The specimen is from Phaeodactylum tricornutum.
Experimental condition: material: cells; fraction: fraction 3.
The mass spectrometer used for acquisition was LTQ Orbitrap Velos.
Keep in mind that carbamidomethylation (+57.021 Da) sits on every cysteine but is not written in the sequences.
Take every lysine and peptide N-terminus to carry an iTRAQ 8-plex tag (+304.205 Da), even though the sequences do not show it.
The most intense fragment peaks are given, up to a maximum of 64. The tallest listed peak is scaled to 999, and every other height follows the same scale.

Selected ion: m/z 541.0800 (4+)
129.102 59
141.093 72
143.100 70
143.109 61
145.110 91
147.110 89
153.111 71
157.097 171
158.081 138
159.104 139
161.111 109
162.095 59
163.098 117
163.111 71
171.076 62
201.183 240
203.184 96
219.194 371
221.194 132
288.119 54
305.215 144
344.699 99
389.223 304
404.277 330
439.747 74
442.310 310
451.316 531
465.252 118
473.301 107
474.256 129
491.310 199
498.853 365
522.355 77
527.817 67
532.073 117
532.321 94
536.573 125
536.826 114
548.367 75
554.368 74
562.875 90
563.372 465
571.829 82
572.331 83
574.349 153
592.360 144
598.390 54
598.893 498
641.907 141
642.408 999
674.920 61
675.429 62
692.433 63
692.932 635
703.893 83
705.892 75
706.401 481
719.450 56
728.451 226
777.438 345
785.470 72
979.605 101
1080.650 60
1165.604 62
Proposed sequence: VSTNATSAELKK
Assignment confidence: 99%
Mods: only the fixed ones | Formula: C73[13C]21H165N24[15N]3O29 | Monoisotopic mass: 2160.2882 Da | Explained intensity: 61%
Explained peaks: internal SAE = 288.119, intact tag = 305.215, b1+ = 404.277, y2++ = 442.310, y1+ = 451.316, b2-H2O+ = 473.301, b2+ = 491.310, y3++ = 498.853, precursor-H2O++++ = 536.573, precursor-NH3++++ = 536.826, y4-H2O++ = 554.368, y4++ = 563.372, b3-H2O+ = 574.349, b3+ = 592.360, y5++ = 598.893, y6++ = 642.408, internal ELK = 675.429, y7++ = 692.932, b4+ = 706.401, y8-H2O++ = 719.450, y8++ = 728.451, b5+ = 777.438, y9++ = 785.470, b9+ = 1165.604